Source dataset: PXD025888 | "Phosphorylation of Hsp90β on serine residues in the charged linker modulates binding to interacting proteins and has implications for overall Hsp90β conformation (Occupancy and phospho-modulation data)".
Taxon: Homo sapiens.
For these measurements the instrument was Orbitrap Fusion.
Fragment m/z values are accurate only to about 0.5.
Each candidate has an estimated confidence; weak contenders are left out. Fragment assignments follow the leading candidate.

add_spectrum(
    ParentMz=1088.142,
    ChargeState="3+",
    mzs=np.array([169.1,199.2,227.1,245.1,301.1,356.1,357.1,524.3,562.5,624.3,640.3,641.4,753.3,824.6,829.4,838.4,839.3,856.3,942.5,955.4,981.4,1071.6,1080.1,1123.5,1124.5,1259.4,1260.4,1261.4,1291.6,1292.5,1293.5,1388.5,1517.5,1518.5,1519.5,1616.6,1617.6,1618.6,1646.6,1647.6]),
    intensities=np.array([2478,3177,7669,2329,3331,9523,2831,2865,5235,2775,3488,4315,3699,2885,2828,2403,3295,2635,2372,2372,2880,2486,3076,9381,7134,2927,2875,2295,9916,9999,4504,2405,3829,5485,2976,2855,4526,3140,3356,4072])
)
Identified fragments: nothing assigned
Best hit: unidentified
Precursor neutral mass: 3261.404 Da